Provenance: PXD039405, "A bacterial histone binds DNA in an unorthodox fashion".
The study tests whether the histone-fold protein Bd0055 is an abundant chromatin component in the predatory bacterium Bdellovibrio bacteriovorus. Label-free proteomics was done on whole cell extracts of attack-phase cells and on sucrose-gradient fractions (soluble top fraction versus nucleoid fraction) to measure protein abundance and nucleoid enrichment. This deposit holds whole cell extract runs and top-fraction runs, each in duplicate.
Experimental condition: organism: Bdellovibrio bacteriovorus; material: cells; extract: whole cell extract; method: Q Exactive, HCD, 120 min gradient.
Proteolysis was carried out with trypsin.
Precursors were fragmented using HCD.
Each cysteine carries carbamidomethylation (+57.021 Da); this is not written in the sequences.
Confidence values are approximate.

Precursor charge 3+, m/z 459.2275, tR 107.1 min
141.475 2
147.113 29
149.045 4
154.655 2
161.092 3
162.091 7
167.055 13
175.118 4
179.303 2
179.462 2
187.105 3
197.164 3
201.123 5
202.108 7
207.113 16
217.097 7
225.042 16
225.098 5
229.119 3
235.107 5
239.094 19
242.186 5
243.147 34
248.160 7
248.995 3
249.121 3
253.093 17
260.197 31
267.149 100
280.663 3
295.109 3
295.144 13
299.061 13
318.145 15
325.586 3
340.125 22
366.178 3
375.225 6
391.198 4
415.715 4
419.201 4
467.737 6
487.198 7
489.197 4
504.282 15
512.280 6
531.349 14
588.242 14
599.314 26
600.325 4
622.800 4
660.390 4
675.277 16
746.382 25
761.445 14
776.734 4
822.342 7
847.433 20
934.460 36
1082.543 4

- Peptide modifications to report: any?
  None.

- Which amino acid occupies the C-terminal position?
  The residue is lysine (K).

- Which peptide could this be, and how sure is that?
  {"FFFSTFSHDIK": 0.99}

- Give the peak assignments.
  267.149 [a2], 934.460 [y8], 260.197 [y2], 147.113 [y1], 599.314 [y5], 746.382 [y6], 340.125 [internal-SHD], 847.433 [y7], 253.093 [internal-HD], 207.113 [internal-FS-CO], 295.144 [b2], 217.097 [internal-FS-H2O], 512.280 [y4], 375.225 [y3], 467.737 [y8^2+], 225.098 [internal-SH], 235.107 [internal-FS], 242.186 [y2-H2O], 201.123 [internal-DI-CO], 366.178 [internal-HDI], 229.119 [internal-DI], 249.121 [internal-TF]

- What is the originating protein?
  histidine kinase (AZI87_04655, A0A162GN01, Bdellovibrio bacteriovorus), residues 88 to 98; number of other genes with the same peptide: 2.

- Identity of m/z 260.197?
  It is y2 at m/z 260.197: the last 2 residues (IK), charge 1+.

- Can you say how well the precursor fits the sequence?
  From the calculated m/z, 459.2276, an error of -0.1 ppm follows.